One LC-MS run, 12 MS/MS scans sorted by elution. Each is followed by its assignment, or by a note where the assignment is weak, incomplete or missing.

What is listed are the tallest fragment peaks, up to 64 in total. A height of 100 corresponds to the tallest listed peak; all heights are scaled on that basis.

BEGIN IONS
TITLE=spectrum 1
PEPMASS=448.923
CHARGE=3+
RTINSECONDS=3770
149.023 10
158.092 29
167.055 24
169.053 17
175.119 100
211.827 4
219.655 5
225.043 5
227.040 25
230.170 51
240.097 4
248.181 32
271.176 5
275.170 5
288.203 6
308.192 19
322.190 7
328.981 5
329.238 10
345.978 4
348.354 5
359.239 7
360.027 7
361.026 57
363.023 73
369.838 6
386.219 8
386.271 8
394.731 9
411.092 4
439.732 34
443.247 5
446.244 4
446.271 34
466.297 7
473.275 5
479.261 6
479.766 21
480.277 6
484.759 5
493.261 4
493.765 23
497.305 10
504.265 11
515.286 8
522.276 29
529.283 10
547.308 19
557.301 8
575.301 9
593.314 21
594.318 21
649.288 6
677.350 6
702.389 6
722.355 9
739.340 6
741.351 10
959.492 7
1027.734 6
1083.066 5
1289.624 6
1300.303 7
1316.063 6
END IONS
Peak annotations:
y1 +R	175.119
y2 +L	288.203
y3 +A	359.239
y4 +S	446.271
y6 +QQ	702.389
y8 +QQ[+0.9840]	959.492
b1 +[+229.1629]-R	386.271
b3²⁺ +QQ[+0.9840]	322.190
b4²⁺ +Q	386.219
b6²⁺ +QS	493.765
b7²⁺ +A	529.283
y1-NH3	158.092
y2-NH3	271.176
y5-NH3	557.301
b2-NH3	497.305
b6-H2O²⁺	484.759
parent-NH3³⁺	443.247
cleaved tag	230.170
Leading candidate: [+229.1629]-RQQ[+0.9840]QQSALR
Certainty: 85%
Other possibilities: [+229.1629]-RQ[+0.9840]QQQSALR (confidence 10%)
The fragments leave the site open.
Matched intensity: 35%
Residues the ladder does not order: Q2-Q3

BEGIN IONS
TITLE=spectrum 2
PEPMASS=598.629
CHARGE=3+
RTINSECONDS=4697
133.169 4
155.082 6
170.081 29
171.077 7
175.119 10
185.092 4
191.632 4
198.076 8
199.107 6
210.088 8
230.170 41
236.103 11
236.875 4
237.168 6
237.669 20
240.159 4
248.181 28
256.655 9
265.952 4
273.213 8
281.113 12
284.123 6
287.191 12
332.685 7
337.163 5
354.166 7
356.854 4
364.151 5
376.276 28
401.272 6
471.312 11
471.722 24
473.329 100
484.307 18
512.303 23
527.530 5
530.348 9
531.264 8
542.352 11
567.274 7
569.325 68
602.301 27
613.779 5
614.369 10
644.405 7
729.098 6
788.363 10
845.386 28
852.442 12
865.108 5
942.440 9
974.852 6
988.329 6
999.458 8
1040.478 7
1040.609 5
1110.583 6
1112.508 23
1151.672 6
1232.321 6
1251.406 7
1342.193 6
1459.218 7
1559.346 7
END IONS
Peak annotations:
y1 +R	175.119
y5	531.264
y6 +A	602.301
y8 +GE	788.363
y9 +G	845.386
y10 +P	942.440
y10²⁺	471.722
y11 +G	999.458
y12 +P[+15.9949]	1112.508
b1 +[+229.1629]-G	287.191
b3 +PQ	512.303
b4 +G	569.325
b7 +P[+15.9949]P[+15.9949]G	852.442
a3	484.307
internal GP[+15.9949]P[+15.9949]	284.123
cleaved tag	230.170
Leading candidate: [+229.1629]-GPQGP[+15.9949]P[+15.9949]GPGGEAGNQGR
Certainty: 90%
Matched intensity: 39%
Residues the ladder does not order: P2-Q3, G10-E11, G13-G16

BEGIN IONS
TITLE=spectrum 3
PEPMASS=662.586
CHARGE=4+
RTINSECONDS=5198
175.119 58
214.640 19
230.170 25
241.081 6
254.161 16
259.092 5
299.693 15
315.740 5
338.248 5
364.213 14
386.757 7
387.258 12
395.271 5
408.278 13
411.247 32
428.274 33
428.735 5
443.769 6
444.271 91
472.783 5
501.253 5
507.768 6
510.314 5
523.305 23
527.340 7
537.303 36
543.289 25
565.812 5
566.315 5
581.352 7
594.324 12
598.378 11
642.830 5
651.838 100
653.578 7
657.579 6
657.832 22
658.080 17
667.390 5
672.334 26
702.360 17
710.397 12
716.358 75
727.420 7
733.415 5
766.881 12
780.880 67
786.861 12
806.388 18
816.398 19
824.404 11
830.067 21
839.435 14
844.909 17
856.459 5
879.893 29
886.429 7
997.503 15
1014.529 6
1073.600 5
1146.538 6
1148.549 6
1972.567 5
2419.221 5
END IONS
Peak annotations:
y1 +R	175.119
y3 +PR	428.274
y3²⁺	214.640
y4 +V	527.340
y5 +A	598.378
y5²⁺	299.693
y6 +E	727.420
y6²⁺	364.213
y7 +E	856.459
y7²⁺	428.735
y9 +GT	1014.529
y9²⁺	507.768
y10²⁺ +A	543.289
y12²⁺ +EE	672.334
y15²⁺ +GGD	786.861
y17²⁺ +GE	879.893
b3²⁺ +[+229.1629]-K[+229.1629]AN	386.757
b4²⁺ +D	444.271
b5²⁺ +G	472.783
b6 +E	1073.600
b6²⁺	537.303
b7²⁺ +G	565.812
b8²⁺ +G	594.324
b9²⁺ +D	651.838
b10²⁺ +E	716.358
b11²⁺ +E	780.880
b12²⁺ +A	816.398
b13²⁺ +G	844.909
b20³⁺	824.404
y3-NH3	411.247
y4-NH3	510.314
y5-NH3	581.352
y6-NH3	710.397
y7-NH3	839.435
y9-NH3	997.503
b9-H2O²⁺	642.830
b14-H2O²⁺	886.429
parent-H2O⁴⁺	657.579
parent-NH3⁴⁺	657.832
internal EE-H2O	241.081
internal PR	254.161
internal EE	259.092
cleaved tag	230.170
b3²⁺ M+1	387.258
b7²⁺ M+1	566.315
parent-NH3⁴⁺ M+1	658.080
Leading candidate: [+229.1629]-K[+229.1629]ANDGEGGDEEAGTEEAVPRR as its M+2 isotope
Certainty: 99%
Matched intensity: 85%
Residues the ladder does not order: K1-N3, P19-R20

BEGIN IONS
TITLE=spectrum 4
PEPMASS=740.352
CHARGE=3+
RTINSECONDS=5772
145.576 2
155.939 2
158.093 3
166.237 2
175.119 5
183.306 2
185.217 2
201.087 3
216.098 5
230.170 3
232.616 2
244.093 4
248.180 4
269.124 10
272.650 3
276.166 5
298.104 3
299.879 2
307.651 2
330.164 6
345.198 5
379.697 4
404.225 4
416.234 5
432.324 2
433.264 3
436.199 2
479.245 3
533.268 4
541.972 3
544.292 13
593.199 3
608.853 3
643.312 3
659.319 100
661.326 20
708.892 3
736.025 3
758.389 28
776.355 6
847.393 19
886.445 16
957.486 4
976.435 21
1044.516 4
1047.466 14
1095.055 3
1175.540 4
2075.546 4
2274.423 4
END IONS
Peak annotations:
y1 +R	175.119
y2 +T	276.166
y3 +Q	404.225
y4 +Q[+0.9840]	533.268
y5 +Q	661.326
y6 +D	776.355
y7 +A	847.393
y8 +E	976.435
y9 +A	1047.466
b1 +[+229.1629]-D	345.198
b2 +A	416.234
b3 +Q	544.292
b4 +D	659.319
b5 +V	758.389
b6 +Q	886.445
b7 +A	957.486
b8 +S	1044.516
y1-NH3	158.093
y5-H2O	643.312
internal AE	201.087
internal SQ	216.098
internal QD	244.093
cleaved tag	230.170
Leading candidate: [+229.1629]-DAQDVQASQAEADQQ[+0.9840]QTR
Certainty: 90%
Matched intensity: 78%
Residues the ladder does not order: none

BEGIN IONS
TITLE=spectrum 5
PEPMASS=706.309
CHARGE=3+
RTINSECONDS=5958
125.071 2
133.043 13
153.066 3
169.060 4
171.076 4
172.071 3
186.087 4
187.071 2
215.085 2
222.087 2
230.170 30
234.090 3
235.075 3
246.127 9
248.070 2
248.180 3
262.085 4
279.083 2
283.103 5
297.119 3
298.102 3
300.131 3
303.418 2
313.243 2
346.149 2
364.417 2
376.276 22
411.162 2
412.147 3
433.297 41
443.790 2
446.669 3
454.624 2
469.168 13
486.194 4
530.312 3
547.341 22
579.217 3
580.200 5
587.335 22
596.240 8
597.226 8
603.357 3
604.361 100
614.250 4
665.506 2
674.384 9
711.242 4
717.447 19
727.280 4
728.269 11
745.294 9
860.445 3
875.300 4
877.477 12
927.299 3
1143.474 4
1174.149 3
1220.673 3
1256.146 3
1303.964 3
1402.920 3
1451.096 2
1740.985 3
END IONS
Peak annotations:
y1 +K[+229.1629]	376.276
y2 +G	433.297
y3 +N	547.341
y4 +G	604.361
y5 +L	717.447
y6 +C[+57.0215]	877.477
b2 +QG	186.087
b5 +ENG	486.194
b6 +Q	614.250
b7 +M	745.294
y3-NH3	530.312
y4-NH3	587.335
y6-NH3	860.445
b2-NH3	169.060
b3-H2O	297.119
b3-NH3	298.102
b4-H2O	411.162
b4-NH3	412.147
b5-NH3	469.168
b6-H2O	596.240
b6-NH3	597.226
b7-H2O	727.280
b7-NH3	728.269
b8-NH3	875.300
internal NG	172.071
internal GE	187.071
internal C[+57.0215]T-CO	234.090
internal M[+15.9949]S	235.075
internal SC[+57.0215]	248.070
internal C[+57.0215]T	262.085
internal MM[+15.9949]	279.083
internal NGQ	300.131
C(cam) immonium	133.043
cleaved tag	230.170
Leading candidate: QGENGQMM[+15.9949]SC[+57.0215]TC[+57.0215]LGNGK[+229.1629]
Certainty: 99%
Matched intensity: 80%
Residues the ladder does not order: Q1-G2, E3-G5, M8-T11

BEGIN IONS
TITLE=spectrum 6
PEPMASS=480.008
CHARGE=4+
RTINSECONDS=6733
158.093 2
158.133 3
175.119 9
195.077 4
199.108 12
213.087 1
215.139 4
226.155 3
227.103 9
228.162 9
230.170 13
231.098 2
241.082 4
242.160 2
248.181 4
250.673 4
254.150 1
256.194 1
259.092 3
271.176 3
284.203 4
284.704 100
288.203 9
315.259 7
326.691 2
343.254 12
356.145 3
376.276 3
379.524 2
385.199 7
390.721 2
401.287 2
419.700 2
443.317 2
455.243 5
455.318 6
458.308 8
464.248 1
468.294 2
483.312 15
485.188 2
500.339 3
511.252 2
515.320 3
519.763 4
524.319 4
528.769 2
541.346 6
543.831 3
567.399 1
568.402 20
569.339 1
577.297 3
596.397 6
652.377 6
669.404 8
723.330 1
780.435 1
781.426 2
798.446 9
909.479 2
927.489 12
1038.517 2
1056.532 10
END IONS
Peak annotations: no ion series assigned
Leading candidate: unknown

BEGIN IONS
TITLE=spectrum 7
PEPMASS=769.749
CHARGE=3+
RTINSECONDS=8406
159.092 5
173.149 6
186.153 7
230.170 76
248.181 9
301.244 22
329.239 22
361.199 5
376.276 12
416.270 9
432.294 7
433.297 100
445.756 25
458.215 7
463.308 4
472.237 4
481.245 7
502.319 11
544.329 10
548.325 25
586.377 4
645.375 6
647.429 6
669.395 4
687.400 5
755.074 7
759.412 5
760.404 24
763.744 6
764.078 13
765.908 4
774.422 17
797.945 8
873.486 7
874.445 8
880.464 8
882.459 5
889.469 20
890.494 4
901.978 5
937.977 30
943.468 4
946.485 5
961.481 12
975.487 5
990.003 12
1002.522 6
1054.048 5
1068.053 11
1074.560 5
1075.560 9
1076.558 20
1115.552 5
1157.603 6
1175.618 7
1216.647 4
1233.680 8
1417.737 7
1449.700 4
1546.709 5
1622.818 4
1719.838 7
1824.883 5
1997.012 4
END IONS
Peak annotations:
y1 +K[+229.1629]	376.276
y2 +G	433.297
y3 +N[+0.9840]	548.325
y5²⁺ +WR	445.756
y8 +TLE	1233.680
y11²⁺ +NSI	774.422
y13²⁺ +TD	882.459
y14²⁺ +Q	946.485
y15²⁺ +S	990.003
b1 +[+229.1629]-V	329.239
b2 +S	416.270
b3 +Q	544.329
b4 +T	645.375
b5 +D	760.404
b6 +N	874.445
b7 +S	961.481
b8 +I	1074.560
b9 +T	1175.618
b11 +LE	1417.737
b13²⁺ +WR	880.464
b14²⁺ +N[+0.9840]	937.977
y4-NH3	687.400
y5-NH3	873.486
y6-NH3	1002.522
y8-NH3	1216.647
y11-NH3²⁺	765.908
b7-H2O	943.468
b9-H2O	1157.603
a1	301.244
parent-H2O³⁺	763.744
parent-NH3³⁺	764.078
internal WRN[+0.9840]	458.215
W immonium	159.092
cleaved tag	230.170
Leading candidate: [+229.1629]-VSQTDNSITLEWRN[+0.9840]GK[+229.1629]
Certainty: 99%
Matched intensity: 72%
Residues the ladder does not order: L10-E11, W12-R13

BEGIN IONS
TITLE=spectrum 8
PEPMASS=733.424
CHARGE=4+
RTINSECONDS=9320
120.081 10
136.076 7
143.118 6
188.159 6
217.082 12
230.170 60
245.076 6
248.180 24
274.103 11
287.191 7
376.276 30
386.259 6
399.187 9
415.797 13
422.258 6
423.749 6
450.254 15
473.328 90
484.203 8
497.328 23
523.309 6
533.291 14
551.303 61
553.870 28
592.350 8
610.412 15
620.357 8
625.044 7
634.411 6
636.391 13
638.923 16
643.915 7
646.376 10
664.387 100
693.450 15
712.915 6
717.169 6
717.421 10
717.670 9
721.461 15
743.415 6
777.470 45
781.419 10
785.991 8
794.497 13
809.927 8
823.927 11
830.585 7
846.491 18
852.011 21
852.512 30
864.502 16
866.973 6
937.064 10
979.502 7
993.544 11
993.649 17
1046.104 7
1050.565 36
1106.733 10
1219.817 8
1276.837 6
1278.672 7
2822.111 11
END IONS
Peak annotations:
y1 +K[+229.1629]	376.276
y2 +P	473.328
y3 +K[+229.1629]	830.585
y3²⁺	415.797
y4 +Y	993.649
y4²⁺	497.328
y5 +I	1106.733
y5²⁺	553.870
y6 +I	1219.817
y6²⁺	610.412
y7 +G	1276.837
y7²⁺	638.923
y13³⁺	646.376
b1 +[+229.1629]-G	287.191
b2 +Y	450.254
b3 +T	551.303
b4 +L	664.387
b5 +L	777.470
b6 +S	864.502
b7 +E	993.544
b8 +G	1050.565
b10 +ID	1278.672
b3-H2O	533.291
b6-H2O	846.491
a2	422.258
a3	523.309
a4	636.391
parent-CH4SO⁴⁺	717.169
internal SE	217.082
internal DE	245.076
internal SEG	274.103
internal IYK[+229.1629]	634.411
Y immonium	136.076
cleaved tag	230.170
parent-CH4SO⁴⁺ M+1	717.421
parent-CH4SO⁴⁺ M+2	717.670
Leading candidate: [+229.1629]-GYTLLSEGIDEM[+15.9949]VGIIYK[+229.1629]PK[+229.1629] as its M+1 isotope
Certainty: 90%
Matched intensity: 72%
Residues the ladder does not order: I9-D10, E11-V13

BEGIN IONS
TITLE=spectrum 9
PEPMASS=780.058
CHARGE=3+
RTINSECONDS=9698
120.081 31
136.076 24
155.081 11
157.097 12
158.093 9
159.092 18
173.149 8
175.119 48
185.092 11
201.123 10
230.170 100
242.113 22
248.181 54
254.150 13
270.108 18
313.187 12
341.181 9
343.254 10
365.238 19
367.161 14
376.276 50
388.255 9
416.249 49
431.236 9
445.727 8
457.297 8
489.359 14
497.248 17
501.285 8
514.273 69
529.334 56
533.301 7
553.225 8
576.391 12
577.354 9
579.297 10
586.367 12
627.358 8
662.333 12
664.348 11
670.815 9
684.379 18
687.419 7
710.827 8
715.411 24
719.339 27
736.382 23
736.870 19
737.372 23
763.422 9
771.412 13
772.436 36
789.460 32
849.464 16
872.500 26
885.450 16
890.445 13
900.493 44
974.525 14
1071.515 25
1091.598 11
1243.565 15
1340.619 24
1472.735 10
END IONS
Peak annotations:
y1 +R	175.119
y4 +PNQ	514.273
y5 +L	627.358
y6 +G	684.379
y7 +S	771.412
y8 +N	885.450
y10 +GE	1071.515
y12 +GD	1243.565
y13 +P	1340.619
y13²⁺	670.815
y14²⁺ +P	719.339
b1 +[+229.1629]-W	416.249
b2 +L	529.334
b3 +W	715.411
b4 +G	772.436
b5 +Q	900.493
y1-NH3	158.093
y4-NH3	497.248
y14-NH3²⁺	710.827
a1	388.255
a3	687.419
a5	872.500
internal PG	155.081
internal PGD	270.108
internal PPGD	367.161
internal PPGDGE	553.225
W immonium	159.092
cleaved tag	230.170
Leading candidate: [+229.1629]-WLWGQPPGDGENSGLPNQR as its M+1 isotope
Certainty: 99%
Matched intensity: 56%
Residues the ladder does not order: G8-D9, G10-E11, P16-Q18

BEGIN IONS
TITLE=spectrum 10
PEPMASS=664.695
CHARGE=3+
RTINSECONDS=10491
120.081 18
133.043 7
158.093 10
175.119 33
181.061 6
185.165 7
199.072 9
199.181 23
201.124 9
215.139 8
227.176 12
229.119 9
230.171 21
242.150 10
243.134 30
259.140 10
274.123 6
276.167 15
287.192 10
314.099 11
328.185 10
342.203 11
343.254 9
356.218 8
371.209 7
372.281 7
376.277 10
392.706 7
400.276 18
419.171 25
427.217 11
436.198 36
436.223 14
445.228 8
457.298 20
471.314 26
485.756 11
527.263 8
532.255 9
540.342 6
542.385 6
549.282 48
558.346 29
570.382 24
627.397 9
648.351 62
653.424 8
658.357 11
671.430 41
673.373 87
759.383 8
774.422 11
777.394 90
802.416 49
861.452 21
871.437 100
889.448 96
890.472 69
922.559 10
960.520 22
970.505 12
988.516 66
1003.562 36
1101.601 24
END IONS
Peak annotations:
y1 +R	175.119
y2 +T	276.167
y3 +C[+57.0215]	436.198
y4 +L	549.282
y5 +V	648.351
y6 +E	777.394
y7 +I	890.472
y8 +L	1003.562
b1 +[+229.1629]-G	287.192
b2 +L	400.276
b3 +G	457.298
b4 +T	558.346
b5 +D	673.373
b6 +E	802.416
b7 +S	889.448
b8 +V	988.516
b9 +L	1101.601
y1-NH3	158.093
y2-NH3	259.140
y3-NH3	419.171
y4-NH3	532.255
y6-H2O	759.383
b7-H2O	871.437
b8-H2O	970.505
a2	372.281
a6	774.422
a7	861.452
a8	960.520
parent-H2O³⁺	658.357
internal LI-CO	199.181
internal EV-CO	201.124
internal IE-CO	215.139
internal LI	227.176
internal EV	229.119
internal IE	243.134
internal LC[+57.0215]	274.123
internal IEV	342.203
internal LIE	356.218
C(cam) immonium	133.043
cleaved tag	230.171
Leading candidate: [+229.1629]-GLGTDESVLIEVLC[+57.0215]TR as its M+1 isotope
Certainty: 99%
Matched intensity: 80%
Residues the ladder does not order: none

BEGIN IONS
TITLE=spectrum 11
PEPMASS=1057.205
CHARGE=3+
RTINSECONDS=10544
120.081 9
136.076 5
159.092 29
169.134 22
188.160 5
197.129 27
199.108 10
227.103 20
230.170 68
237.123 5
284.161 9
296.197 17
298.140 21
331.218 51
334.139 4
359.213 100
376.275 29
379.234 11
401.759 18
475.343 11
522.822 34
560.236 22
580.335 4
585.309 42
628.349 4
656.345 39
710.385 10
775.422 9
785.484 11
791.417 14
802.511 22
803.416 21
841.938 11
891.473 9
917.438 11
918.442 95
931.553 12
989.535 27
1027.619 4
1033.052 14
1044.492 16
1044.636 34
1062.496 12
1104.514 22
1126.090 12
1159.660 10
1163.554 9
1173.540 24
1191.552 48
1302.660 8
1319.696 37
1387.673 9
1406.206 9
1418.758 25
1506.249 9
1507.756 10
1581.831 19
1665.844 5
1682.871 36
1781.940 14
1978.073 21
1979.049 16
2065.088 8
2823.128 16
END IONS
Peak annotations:
y1 +K[+229.1629]	376.275
y2 +V	475.343
y5 +GNR	802.511
y5²⁺	401.759
y6 +E	931.553
y7 +L	1044.636
y7²⁺	522.822
y8 +D	1159.660
y8²⁺	580.335
y9 +C[+57.0215]	1319.696
y10 +V	1418.758
y11 +Y	1581.831
y11²⁺	791.417
y12 +T	1682.871
y12²⁺	841.938
y13 +V	1781.940
y13²⁺	891.473
y15 +PV	1978.073
y15²⁺	989.535
y16 +S	2065.088
y16²⁺	1033.052
y17²⁺ +W	1126.090
b1 +[+229.1629]-E	359.213
b3 +PE	585.309
b4 +A	656.345
b5 +F	803.416
b6 +D	918.442
b7 +W	1104.514
b8 +S	1191.552
b10 +PV	1387.673
y5-NH3	785.484
y7-NH3	1027.619
y9-NH3	1302.660
y12-NH3	1665.844
b8-H2O	1173.540
a1	331.218
a4	628.349
a5	775.422
a8	1163.554
internal PV-CO	169.134
internal PV	197.129
internal PE-CO	199.108
internal PE	227.103
internal SPV	284.161
internal PVV	296.197
internal PEA	298.140
internal AFD	334.139
internal PEAFD	560.236
F immonium	120.081
Y immonium	136.076
W immonium	159.092
cleaved tag	230.170
Leading candidate: [+229.1629]-EPEAFDWSPVVTYVC[+57.0215]DLEGNRVK[+229.1629] as its M+1 isotope
Certainty: 99%
Matched intensity: 90%
Residues the ladder does not order: P2-E3, P9-V10, G19-R21

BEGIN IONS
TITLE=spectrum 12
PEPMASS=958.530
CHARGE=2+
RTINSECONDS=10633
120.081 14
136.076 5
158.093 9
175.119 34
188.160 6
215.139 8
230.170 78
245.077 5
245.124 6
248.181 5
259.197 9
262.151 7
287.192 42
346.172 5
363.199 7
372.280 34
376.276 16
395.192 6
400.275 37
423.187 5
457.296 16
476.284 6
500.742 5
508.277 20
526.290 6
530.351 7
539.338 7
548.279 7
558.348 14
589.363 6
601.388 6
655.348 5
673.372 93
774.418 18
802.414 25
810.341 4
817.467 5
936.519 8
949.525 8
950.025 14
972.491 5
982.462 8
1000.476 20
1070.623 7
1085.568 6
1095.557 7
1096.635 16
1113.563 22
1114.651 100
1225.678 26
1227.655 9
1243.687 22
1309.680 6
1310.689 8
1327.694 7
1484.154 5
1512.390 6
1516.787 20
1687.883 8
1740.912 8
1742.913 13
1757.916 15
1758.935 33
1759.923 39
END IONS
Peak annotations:
y1 +R	175.119
y2 +S	262.151
y3 +T	363.199
y4 +L	476.284
y5 +L	589.363
y10	1114.651
y11 +E	1243.687
y14 +GTD	1516.787
b1 +[+229.1629]-G	287.192
b2 +L	400.275
b3 +G	457.296
b4 +T	558.348
b5 +D	673.372
b6 +E	802.414
b8 +ES[-18.0106]	1000.476
b9 +I	1113.563
b11 +LT	1327.694
y1-NH3	158.093
y2-NH3	245.124
y3-NH3	346.172
y10-H2O	1096.635
y11-H2O	1225.678
b8-H2O	982.462
b9-H2O	1095.557
b11-H2O	1309.680
a1	259.197
a2	372.280
a4	530.351
a6	774.418
a8	972.491
a9	1085.568
parent-H2O²⁺	949.525
parent-NH3²⁺	950.025
internal LT	215.139
internal DE	245.077
cleaved tag	230.170
b11-H2O M+1	1310.689
Leading candidate: [+229.1629]-GLGTDEES[-18.0106]ILTLLTSR
Certainty: 45%
Other possibilities: [+229.1629]-GLGTDEE[-18.0106]SILTLLTSR (confidence 45%)
The fragments leave the site open.

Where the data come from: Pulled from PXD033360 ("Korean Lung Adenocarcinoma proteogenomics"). The biological material was derived from Homo sapiens. Digestion enzyme: trypsin. Measured on Q Exactive (HCD).